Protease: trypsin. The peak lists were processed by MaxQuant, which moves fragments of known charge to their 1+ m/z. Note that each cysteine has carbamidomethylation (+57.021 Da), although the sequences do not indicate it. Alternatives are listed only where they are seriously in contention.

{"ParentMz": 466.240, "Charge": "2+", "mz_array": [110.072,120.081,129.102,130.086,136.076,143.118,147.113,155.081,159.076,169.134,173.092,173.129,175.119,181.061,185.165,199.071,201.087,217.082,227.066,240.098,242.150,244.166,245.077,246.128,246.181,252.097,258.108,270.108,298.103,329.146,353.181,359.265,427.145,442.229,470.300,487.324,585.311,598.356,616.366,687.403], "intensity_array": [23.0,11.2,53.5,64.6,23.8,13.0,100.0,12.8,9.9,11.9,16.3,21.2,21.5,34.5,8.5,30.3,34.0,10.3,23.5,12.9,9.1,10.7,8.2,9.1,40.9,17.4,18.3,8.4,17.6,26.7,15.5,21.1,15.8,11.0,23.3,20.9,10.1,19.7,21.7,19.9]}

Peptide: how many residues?
8 residues.

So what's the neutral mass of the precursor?
From (m/z − 1.00728) × 2 we get 930.465 Da.

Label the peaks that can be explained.
147.113 (y1), 246.181 (y2), 359.265 (y3), 487.324 (y4), 244.166 (y4++), 616.366 (y5), 687.403 (y6), 245.077 (b2), 129.102 (y1-H2O), 130.086 (y1-NH3), 470.300 (y4-NH3), 598.356 (y5-H2O), 227.066 (b2-H2O), 298.103 (b3-H2O), 427.145 (b4-H2O), 217.082 (a2), 173.092 (int(AE-CO)), 201.087 (int(AE)), 240.098 (int(EQ-H2O)), 242.150 (int(QL)), 258.108 (int(EQ)), 329.146 (int(AEQ)), 442.229 (int(AEQL))

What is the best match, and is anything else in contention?
EDAEQLVK, probability 0.99

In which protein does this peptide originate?
Coiled-coil domain-containing protein 93 (LOC118272942, A0A9R0DLK2, Spodoptera frugiperda), residues 33 to 40; it is shared, with other genes numbering 2.

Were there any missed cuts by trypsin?
No missed cleavages.

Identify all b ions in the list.
b2.